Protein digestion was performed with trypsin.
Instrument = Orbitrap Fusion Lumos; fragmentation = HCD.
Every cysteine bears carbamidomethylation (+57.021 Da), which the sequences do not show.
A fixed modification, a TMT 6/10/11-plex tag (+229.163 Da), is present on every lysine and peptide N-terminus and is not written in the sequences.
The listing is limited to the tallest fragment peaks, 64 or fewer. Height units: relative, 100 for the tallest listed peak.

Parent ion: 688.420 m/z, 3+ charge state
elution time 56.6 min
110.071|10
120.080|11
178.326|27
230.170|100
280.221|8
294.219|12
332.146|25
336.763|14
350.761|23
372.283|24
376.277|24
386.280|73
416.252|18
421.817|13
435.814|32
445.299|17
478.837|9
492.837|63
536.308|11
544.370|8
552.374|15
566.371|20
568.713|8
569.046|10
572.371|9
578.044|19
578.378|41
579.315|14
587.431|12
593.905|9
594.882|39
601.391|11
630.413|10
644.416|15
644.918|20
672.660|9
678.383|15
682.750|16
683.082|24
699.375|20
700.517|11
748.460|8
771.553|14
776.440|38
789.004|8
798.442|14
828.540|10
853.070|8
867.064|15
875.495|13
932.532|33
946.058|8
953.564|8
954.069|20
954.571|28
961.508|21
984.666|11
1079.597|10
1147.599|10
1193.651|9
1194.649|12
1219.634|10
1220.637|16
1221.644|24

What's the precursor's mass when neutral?
Using (m/z − 1.00728) × 3, the mass is 2062.238 Da.

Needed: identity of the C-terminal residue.
Glutamate, E.

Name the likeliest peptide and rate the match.
KLAVNFGVSKPSE
How sure: 99%

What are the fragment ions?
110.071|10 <n/a>
120.080|11 <immonium F>
178.326|27 <n/a>
230.170|100 <cleaved tag>
280.221|8 <n/a>
294.219|12 <b1(2+)>
332.146|25 <y3>
336.763|14 <n/a>
350.761|23 <b2(2+)>
372.283|24 <n/a>
376.277|24 <n/a>
386.280|73 <b3(2+)>
416.252|18 <n/a>
421.817|13 <n/a>
435.814|32 <b4(2+)>
445.299|17 <n/a>
478.837|9 <n/a>
492.837|63 <b5(2+)>
536.308|11 <n/a>
544.370|8 <int(VSK)>
552.374|15 <n/a>
566.371|20 <b6(2+)>
568.713|8 <n/a>
569.046|10 <n/a>
572.371|9 <n/a>
578.044|19 <n/a>
578.378|41 <n/a>
579.315|14 <n/a>
587.431|12 <b1>
593.905|9 <n/a>
594.882|39 <b7(2+)>
601.391|11 <int(GVSK)>
630.413|10 <n/a>
644.416|15 <b8(2+)>
644.918|20 <b8(2+) isotope>
672.660|9 <n/a>
678.383|15 <n/a>
682.750|16 <p-NH3(3+)>
683.082|24 <p-NH3(3+) isotope>
699.375|20 <n/a>
700.517|11 <b2>
748.460|8 <n/a>
771.553|14 <b3>
776.440|38 <y5>
789.004|8 <n/a>
798.442|14 <n/a>
828.540|10 <n/a>
853.070|8 <n/a>
867.064|15 <n/a>
875.495|13 <n/a>
932.532|33 <y7>
946.058|8 <n/a>
953.564|8 <n/a>
954.069|20 <n/a>
954.571|28 <n/a>
961.508|21 <n/a>
984.666|11 <b5>
1079.597|10 <y8>
1147.599|10 <n/a>
1193.651|9 <y9>
1194.649|12 <y9 isotope>
1219.634|10 <n/a>
1220.637|16 <n/a>
1221.644|24 <n/a>

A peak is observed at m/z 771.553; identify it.
That's b3 at m/z 771.553, in other words the first 3 residues (KLA), charge 1+.